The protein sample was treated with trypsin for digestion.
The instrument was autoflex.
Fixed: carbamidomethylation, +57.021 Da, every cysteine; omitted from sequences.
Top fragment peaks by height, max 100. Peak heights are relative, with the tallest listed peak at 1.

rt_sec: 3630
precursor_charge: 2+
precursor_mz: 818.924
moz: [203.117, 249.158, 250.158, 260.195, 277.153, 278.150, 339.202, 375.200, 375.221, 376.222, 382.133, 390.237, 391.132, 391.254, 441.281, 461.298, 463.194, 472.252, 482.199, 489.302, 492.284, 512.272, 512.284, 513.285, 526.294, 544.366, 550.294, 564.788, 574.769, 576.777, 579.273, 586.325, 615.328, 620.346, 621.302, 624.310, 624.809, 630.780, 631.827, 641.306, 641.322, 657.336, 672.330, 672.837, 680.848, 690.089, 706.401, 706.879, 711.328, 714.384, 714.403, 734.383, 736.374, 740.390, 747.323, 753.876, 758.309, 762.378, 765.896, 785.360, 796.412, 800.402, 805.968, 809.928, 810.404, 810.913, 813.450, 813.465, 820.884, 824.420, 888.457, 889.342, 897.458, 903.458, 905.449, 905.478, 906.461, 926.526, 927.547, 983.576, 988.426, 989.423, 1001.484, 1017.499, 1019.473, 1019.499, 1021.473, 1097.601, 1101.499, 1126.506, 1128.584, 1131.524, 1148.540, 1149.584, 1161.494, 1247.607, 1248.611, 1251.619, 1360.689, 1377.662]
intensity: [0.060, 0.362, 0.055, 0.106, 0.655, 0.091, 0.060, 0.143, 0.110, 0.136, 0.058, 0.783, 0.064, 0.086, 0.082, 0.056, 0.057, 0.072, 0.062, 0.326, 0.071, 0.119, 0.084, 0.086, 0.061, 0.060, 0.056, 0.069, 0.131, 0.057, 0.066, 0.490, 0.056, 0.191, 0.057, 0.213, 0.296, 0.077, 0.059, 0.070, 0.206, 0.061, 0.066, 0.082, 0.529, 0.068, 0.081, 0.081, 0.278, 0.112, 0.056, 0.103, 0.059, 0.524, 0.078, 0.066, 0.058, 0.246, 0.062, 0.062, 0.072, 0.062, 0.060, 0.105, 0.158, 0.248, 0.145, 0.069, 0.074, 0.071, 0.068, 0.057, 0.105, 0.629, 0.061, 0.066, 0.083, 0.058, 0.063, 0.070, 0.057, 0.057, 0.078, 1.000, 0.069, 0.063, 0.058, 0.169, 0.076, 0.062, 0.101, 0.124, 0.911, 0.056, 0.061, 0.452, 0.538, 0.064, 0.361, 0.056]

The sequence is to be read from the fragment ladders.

Charge 2+ and m/z 818.924 put the neutral mass of the precursor at 1635.833 Da.

y ions: C-terminus first, starting mass water plus a proton (19.018):
y2 260.195: +241.177 = possibly K + L/I
y3 375.221: +115.026 = D
y4 512.284: +137.063 = H
y5 641.322: +129.038 = E
y6 740.390: +99.068 = V
y7 903.458: +163.068 = Y
y8 1017.499: +114.041 = N
y9 1148.540: +131.041 = M
y10 1247.607: +99.067 = V
y11 1360.689: +113.082 = L/I
What remains between the final y ion and the whole peptide (MH+)? 276.15 = possibly L/I + Y

Here is the b series, read from the N-terminus and starting from a proton (1.007):
b2 277.153: +276.146 = possibly L/I + Y
b3 390.237: +113.084 = L/I
b4 489.302: +99.065 = V
b5 620.346: +131.044 = M
b6 734.383: +114.037 = N
b7 897.458: +163.075 = Y
b? 1377.662: +480.204 = a stretch of undetermined residues
MH+ less water exceeds the last b ion by 241.17, corresponding to possibly K + L/I

Partial sequence: [gap 276.146]LVMNYVEHD[gap 241.177]. L = Leu or Ile.

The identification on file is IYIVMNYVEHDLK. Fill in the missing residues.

Gap 276.146 -> IY (276.147)
Gap 241.177 -> LK (241.179)
The whole peptide comes to 1635.833 Da, against 1635.833 measured.

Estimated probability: 0.99
Peak labels: 249.158 = a2, 260.195 = y2, 277.153 = b2, 375.221 = y3, 376.222 = int YIV, 382.133 = int EHD, 390.237 = b3, 489.302 = b4, 512.284 = y4, 574.769 = y9(2+), 620.346 = b5, 624.310 = y10(2+), 624.809 = y10(2+) M+1, 631.827 = b10(2+), 641.322 = y5, 672.330 = y11-NH3(2+), 672.837 = y11-NH3(2+) M+1, 680.848 = y11(2+), 734.383 = b6, 740.390 = y6, 753.876 = y12-NH3(2+), 762.378 = y12(2+), 809.928 = precursor-H2O(2+), 810.404 = precursor-NH3(2+), 810.913 = precursor-NH3(2+) M+1, 897.458 = b7, 903.458 = y7, 1017.499 = y8, 1131.524 = y9-NH3, 1148.540 = y9, 1247.607 = y10, 1248.611 = y10 M+1, 1360.689 = y11, 1377.662 = b11